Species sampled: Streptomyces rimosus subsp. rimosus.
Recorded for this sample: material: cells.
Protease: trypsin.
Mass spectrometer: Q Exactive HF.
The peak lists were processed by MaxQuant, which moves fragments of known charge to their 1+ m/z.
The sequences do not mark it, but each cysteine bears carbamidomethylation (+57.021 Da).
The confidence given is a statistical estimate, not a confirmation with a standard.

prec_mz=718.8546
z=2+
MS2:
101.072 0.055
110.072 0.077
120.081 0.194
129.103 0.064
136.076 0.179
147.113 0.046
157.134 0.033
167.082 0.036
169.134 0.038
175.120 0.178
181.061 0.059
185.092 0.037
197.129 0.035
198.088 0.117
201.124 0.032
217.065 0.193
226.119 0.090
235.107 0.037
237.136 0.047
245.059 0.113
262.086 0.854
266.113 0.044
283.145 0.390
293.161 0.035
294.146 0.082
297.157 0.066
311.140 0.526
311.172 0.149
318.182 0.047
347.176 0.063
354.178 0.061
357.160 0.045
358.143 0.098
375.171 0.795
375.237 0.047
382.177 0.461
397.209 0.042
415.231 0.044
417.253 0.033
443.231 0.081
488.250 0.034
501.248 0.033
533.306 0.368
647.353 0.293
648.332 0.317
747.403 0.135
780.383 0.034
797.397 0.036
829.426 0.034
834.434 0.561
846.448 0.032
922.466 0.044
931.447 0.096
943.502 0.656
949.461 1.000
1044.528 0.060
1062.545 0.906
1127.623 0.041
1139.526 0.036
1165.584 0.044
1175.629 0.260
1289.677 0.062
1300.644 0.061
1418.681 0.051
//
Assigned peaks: 175.12 = y1, 375.24 = y3, 533.31 = y5, 648.33 = y6, 747.40 = y7, 834.43 = y8, 949.46 = y9, 1062.55 = y10, 1175.63 = y11, 1289.68 = y12, 262.09 = b2, 375.17 = b3, 488.25 = b4, 931.45 = y9-18, 1044.53 = y10-18, 198.09 = b2-64, 245.06 = b2-17, 311.17 = b3-64, 357.16 = b3-18, 358.14 = b3-17, 347.18 = a3, 201.12 = int SL
Ranking:
#1 M[+15.9949]NLLDSVDSASLR 0.99
Mods: oxidation on M1
Mass error: -2.1 ppm
Matched intensity: 58%
Protein match: Large ribosomal subunit protein bL19 (rplS, A0ABY3YXD9)
Residues: 1-13
Organism: Streptomyces rimosus